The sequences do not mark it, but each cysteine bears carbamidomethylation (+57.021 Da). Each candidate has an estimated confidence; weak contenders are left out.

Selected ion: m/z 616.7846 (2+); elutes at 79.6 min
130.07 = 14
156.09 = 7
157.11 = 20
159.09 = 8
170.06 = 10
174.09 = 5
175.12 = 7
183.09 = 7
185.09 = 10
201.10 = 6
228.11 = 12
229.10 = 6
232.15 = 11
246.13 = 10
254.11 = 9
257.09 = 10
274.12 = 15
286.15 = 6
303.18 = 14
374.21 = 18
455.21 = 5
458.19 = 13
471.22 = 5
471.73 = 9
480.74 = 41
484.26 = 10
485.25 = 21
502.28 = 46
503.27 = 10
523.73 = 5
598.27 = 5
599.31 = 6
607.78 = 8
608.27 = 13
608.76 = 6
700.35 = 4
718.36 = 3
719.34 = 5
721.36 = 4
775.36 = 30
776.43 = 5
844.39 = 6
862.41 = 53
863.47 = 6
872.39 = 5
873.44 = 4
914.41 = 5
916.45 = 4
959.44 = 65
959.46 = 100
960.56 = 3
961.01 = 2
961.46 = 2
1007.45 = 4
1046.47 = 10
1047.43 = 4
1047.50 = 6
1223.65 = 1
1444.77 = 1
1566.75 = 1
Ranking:
1. WSPSGTDQAAGR [99%]
Mods: none | Elemental formula: C51H77N17O19 | Precursor mass error: -2.9 ppm | Bonds covered: 9 of 11 | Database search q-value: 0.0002 | Precursor neutral mass: 1231.555 Da
Peaks accounted for:
130.07 = 14 = unassigned
156.09 = 7 = unassigned
157.11 = 20 = y1-H2O+
159.09 = 8 = unassigned
170.06 = 10 = unassigned
174.09 = 5 = unassigned
175.12 = 7 = y1+
183.09 = 7 = unassigned
185.09 = 10 = SP internal
201.10 = 6 = unassigned
228.11 = 12 = unassigned
229.10 = 6 = unassigned
232.15 = 11 = y2+
246.13 = 10 = unassigned
254.11 = 9 = unassigned
257.09 = 10 = unassigned
274.12 = 15 = b2+
286.15 = 6 = y3-NH3+
303.18 = 14 = y3+
374.21 = 18 = y4+
455.21 = 5 = unassigned
458.19 = 13 = PSGTD internal
471.22 = 5 = y10-H2O++
471.73 = 9 = unassigned
480.74 = 41 = unassigned
484.26 = 10 = unassigned
485.25 = 21 = y5-NH3+
502.28 = 46 = y5+
503.27 = 10 = unassigned
523.73 = 5 = unassigned
598.27 = 5 = b6-H2O+
599.31 = 6 = unassigned
607.78 = 8 = precursor-H2O++
608.27 = 13 = precursor-NH3++
608.76 = 6 = unassigned
700.35 = 4 = y7-H2O+
718.36 = 3 = unassigned
719.34 = 5 = unassigned
721.36 = 4 = unassigned
775.36 = 30 = y8+
776.43 = 5 = unassigned
844.39 = 6 = y9-H2O+
862.41 = 53 = y9+
863.47 = 6 = unassigned
872.39 = 5 = unassigned
873.44 = 4 = unassigned
914.41 = 5 = unassigned
916.45 = 4 = unassigned
959.44 = 65 = unassigned
959.46 = 100 = y10+
960.56 = 3 = unassigned
961.01 = 2 = unassigned
961.46 = 2 = unassigned
1007.45 = 4 = unassigned
1046.47 = 10 = y11+
1047.43 = 4 = unassigned
1047.50 = 6 = unassigned
1223.65 = 1 = unassigned
1444.77 = 1 = unassigned
1566.75 = 1 = unassigned

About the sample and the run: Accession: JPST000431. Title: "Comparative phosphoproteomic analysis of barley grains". Sample conditions: organism: Hordeum vulgare; material: seed embryo; extract: phosphopeptide enrichment (HAMMOC). Protease: trypsin. The instrument used was TripleTOF 5600.